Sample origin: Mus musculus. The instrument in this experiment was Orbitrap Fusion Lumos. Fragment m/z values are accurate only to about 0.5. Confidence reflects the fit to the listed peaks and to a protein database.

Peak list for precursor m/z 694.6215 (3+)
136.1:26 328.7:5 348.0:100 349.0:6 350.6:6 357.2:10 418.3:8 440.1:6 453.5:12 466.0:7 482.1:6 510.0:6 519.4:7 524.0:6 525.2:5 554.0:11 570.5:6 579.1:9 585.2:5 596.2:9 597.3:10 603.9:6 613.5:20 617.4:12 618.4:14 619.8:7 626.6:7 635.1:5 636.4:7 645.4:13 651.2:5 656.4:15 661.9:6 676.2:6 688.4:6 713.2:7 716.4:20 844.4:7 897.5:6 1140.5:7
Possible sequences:
* REDSEVQNES(+79.97)DGHTDRK (prob. 98%)
Mass error: -1.0 ppm | Bond coverage: 7 of 16 | Source protein: Protein IWS1 homolog (Iws1, Q8C1D8) | Residues: 286-302 | Neutral mass: 2080.843 Da | Order not shown by the fragments: R1-E5, N8-D11, D15-K17
Peaks accounted for: 418.3 -> y3, 519.4 -> y4, 656.4 -> y5, 328.7 -> y5++, 357.2 -> y6++, 619.8 -> y10++, 617.4 -> b5, 716.4 -> b6, 844.4 -> b7, 897.5 -> y8-H3PO4, 554.0 -> y9-H2O++, 1140.5 -> y10-H3PO4, 635.1 -> y11-H3PO4++, 579.1 -> b10-H3PO4++, 636.4 -> b11-H3PO4++, 613.5 -> b16-H3PO4+++